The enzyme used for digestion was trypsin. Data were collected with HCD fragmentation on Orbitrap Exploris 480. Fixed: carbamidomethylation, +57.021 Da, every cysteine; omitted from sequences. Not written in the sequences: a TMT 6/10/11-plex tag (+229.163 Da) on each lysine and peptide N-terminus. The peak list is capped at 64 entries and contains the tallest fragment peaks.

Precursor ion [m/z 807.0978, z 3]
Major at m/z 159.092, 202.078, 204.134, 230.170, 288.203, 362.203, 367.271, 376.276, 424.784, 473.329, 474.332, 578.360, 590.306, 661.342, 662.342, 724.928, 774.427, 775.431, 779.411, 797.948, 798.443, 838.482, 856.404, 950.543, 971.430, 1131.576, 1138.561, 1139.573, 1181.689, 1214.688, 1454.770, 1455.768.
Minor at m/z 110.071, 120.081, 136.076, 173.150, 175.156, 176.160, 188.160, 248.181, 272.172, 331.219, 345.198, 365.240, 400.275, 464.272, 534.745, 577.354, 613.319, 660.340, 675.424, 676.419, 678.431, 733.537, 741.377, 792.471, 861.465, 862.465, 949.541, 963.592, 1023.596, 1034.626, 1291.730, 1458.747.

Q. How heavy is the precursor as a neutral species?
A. By the relation M = (m/z − 1.00728) × 3, M is 2418.272 Da.

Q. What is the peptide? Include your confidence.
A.
- YGYQDDPAVFADDKK (0.99)

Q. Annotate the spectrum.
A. 376.276: y1+; 733.537: y2+; 367.271: y2++; 424.784: y3++; 963.592: y4+; 1034.626: y5+; 1181.689: y6+; 724.928: y9++; 613.319: b3+; 741.377: b4+; 856.404: b5+; 971.430: b6+; 365.240: a1+; 120.081: imm(F); 136.076: imm(Y); 230.170: cleaved tag

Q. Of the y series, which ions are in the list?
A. y1, y2, y3, y4, y5, y6 and y9.

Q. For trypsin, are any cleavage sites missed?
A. The chain stayed uncut after K14, which makes 1.

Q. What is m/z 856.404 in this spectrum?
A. Identity of m/z 856.404: b5+ - the first 5 residues (YGYQD), charge 1+.

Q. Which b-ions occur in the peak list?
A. b3, b4, b5 and b6.